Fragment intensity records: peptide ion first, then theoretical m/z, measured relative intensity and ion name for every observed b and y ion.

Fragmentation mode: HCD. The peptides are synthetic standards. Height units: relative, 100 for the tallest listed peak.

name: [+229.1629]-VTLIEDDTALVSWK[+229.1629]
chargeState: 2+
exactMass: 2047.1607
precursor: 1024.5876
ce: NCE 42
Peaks
    329.24 | 79 b(1)
    376.28 | 67 y(1)
    430.29 | 100 b(2)
    543.37 | 75 b(3)
    562.36 | 31 y(2)
    649.39 | 50 y(3)
    656.45 | 37 b(4)
    748.46 | 15 y(4)
    785.50 | 16 b(5)
    861.54 | 9 y(5)
    900.52 | 16 b(6)
    932.58 | 4 y(6)
    1015.55 | 17 b(7)
    1033.62 | 5 y(7)
    1116.60 | 11 b(8)
    1187.64 | 11 b(9)
    1300.72 | 4 b(10)
    1399.79 | 2 b(11)

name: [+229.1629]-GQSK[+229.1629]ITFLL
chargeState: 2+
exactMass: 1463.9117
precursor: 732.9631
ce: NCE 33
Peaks
    245.19 | 3 y(2)
    287.19 | 4 b(1)
    415.25 | 5 b(2)
    430.27 | 9 b(4)++
    486.82 | 23 b(5)++
    502.28 | 2 b(3)
    537.34 | 44 b(6)++
    610.87 | 87 b(7)++
    667.42 | 100 b(8)++
    963.64 | 1 y(6)
    972.62 | 1 b(5)
    1050.68 | 2 y(7)
    1178.73 | 2 y(8)

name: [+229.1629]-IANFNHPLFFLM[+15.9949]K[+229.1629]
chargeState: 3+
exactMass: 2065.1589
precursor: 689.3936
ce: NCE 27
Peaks
    318.70 | 2 y(3)++
    343.25 | 5 b(1)
    376.28 | 19 y(1)
    392.24 | 2 y(4)++
    414.29 | 2 b(2)
    463.76 | 97 b(6)++
    465.77 | 8 y(5)++
    512.28 | 16 b(7)++
    522.31 | 2 y(6)++
    523.31 | 30 y(2)
    528.33 | 4 b(3)
    568.82 | 82 b(8)++
    570.84 | 100 y(7)++
    636.40 | 27 y(3)
    639.37 | 10 y(8)++
    642.36 | 63 b(9)++
    675.40 | 6 b(4)
    696.39 | 1 y(9)++
    715.89 | 33 b(10)++
    772.43 | 15 b(11)++
    783.46 | 25 y(4)
    789.45 | 33 b(5)
    845.95 | 4 b(12)++
    862.46 | 1 y(12)++
    926.50 | 36 b(6)
    930.53 | 17 y(5)
    1043.62 | 4 y(6)
    1140.67 | 16 y(7)

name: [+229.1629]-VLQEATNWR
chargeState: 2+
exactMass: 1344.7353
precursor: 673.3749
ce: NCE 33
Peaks
    175.12 | 49 y(1)
    329.24 | 100 b(1)
    361.20 | 14 y(2)
    442.32 | 42 b(2)
    475.24 | 5 y(3)
    570.38 | 28 b(3)
    576.29 | 8 y(4)
    647.33 | 51 y(5)
    699.42 | 53 b(4)
    770.46 | 27 b(5)
    776.37 | 18 y(6)
    871.51 | 18 b(6)
    904.43 | 26 y(7)
    985.55 | 30 b(7)
    1017.51 | 65 y(8)
    1171.63 | 11 b(8)

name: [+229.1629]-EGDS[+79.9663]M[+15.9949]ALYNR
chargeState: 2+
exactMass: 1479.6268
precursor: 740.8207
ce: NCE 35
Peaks
    175.12 | 100 y(1)
    289.16 | 19 y(2)
    359.21 | 42 b(1)
    452.23 | 31 y(3)
    531.26 | 86 b(3)
    565.31 | 23 y(4)
    636.35 | 22 y(5)
    783.38 | 7 y(6)
    916.33 | 5 b(6)

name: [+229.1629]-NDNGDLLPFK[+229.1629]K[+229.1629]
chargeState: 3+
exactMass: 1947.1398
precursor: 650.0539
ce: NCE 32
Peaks
    344.21 | 6 b(1)
    367.27 | 4 y(2)++
    376.28 | 13 y(1)
    459.24 | 21 b(2)
    489.33 | 100 y(4)++
    545.87 | 14 y(5)++
    573.28 | 3 b(3)
    602.42 | 50 y(6)++
    630.30 | 2 b(4)
    659.93 | 1 y(7)++
    688.44 | 6 y(8)++
    733.53 | 5 y(2)
    745.33 | 63 b(5)
    745.46 | 19 y(9)++
    786.94 | 8 b(10)++
    802.97 | 8 y(10)++
    858.42 | 38 b(6)
    880.60 | 5 y(3)
    971.50 | 33 b(7)
    977.65 | 50 y(4)
    1090.74 | 4 y(5)